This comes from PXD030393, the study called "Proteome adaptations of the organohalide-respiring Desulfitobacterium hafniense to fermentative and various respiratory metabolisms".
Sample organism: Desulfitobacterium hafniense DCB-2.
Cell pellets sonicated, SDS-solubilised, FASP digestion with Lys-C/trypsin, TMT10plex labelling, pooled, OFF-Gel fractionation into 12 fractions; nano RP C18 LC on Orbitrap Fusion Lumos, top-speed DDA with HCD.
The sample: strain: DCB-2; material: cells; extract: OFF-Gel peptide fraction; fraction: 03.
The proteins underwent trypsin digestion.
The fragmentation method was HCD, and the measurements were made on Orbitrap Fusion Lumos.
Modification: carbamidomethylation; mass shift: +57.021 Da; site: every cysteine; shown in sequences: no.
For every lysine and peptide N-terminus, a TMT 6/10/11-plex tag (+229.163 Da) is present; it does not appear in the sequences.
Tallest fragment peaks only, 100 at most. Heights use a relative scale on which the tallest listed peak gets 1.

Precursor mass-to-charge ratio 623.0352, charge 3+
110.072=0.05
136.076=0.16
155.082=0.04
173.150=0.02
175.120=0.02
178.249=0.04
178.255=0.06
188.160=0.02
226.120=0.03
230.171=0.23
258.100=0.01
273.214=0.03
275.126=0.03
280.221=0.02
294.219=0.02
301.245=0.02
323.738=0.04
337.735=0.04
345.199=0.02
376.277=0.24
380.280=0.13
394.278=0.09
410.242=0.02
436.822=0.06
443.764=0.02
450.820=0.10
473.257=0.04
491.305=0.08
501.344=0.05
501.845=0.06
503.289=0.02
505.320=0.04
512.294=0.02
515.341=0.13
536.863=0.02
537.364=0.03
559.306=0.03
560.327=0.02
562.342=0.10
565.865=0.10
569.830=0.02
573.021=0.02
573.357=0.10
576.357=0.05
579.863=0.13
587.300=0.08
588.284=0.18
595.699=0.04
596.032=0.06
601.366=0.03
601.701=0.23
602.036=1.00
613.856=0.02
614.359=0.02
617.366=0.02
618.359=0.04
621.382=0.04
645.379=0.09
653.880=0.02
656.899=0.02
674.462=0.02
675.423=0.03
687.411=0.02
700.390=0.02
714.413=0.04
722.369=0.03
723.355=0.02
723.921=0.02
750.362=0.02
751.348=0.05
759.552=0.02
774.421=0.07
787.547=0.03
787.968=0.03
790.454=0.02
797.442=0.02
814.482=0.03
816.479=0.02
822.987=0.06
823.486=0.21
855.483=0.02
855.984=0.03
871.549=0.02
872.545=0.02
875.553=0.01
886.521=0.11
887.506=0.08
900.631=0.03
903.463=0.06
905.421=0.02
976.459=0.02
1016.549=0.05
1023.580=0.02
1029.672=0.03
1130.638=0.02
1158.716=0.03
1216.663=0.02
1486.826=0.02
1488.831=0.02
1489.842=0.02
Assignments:
mz,ion
376.277,y1 +K
491.305,y2 +D
562.342,y3 +A
294.219,b1++ +K
674.462,b2 +S
337.735,b2++
787.547,b3 +L
394.278,b3++
900.631,b4 +L
450.820,b4++
1029.672,b5 +E
515.341,b5++
1158.716,b6 +E
579.863,b6++
645.379,y4-CH4SO
774.421,y5-CH4SO
903.463,y6-CH4SO
1016.549,y7-CH4SO
1216.663,y9-CH4SO
759.552,a3
601.701,prec-CH4SO+++
230.171,intact tag
Best match: KSLLEEM[+15.9949]ADK
Confidence: high, 99%
Theoretical neutral mass: 1866.0741 Da; Precursor error: +5.2 ppm; Matched intensity: 31%; Bonds covered: 9 of 9; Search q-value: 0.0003; From protein: Golgi phosphoprotein 3 (Dhaf_0784, B8FWW2); Organism: Desulfitobacterium hafniense; Precursor neutral mass: 1866.084 Da